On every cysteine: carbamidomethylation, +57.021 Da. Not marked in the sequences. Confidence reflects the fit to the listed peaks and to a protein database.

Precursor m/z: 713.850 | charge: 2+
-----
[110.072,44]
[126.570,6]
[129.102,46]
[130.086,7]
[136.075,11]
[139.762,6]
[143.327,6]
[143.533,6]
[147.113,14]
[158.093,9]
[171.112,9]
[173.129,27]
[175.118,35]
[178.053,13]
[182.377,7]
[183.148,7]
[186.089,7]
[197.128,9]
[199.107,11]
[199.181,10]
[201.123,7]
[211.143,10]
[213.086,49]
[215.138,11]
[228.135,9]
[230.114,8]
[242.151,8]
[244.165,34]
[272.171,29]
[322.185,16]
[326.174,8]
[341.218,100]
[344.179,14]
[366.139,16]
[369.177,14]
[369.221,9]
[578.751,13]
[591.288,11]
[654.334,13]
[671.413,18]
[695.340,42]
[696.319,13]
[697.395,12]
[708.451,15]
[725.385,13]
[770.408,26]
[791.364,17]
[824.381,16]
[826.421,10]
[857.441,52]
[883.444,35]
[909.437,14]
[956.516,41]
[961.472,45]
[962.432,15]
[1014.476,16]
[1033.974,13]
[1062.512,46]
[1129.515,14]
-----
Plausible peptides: {"SLPDMGTAPSEPPK": "confident"}
Modified residues: none
Theoretical neutral mass: 1425.6810 Da
Bond coverage: 10 of 13
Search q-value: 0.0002
Taxon: Apis mellifera
Fragment matches: 129.102 = y1-18 | 130.086 = y1-17 | 147.113 = y1 | 173.129 = a2 | 201.123 = b2 | 230.114 = int. GTA | 244.165 = y2 | 341.218 = y3 | 654.334 = y6 | 725.385 = y7 | 826.421 = y8 | 883.444 = y9 | 1014.476 = y10 | 1129.515 = y11

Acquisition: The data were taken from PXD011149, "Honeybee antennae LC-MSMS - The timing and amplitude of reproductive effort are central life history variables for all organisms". The sample analysed here came from Apis mellifera. enzyme=trypsin. Note that the instrument was Q Exactive.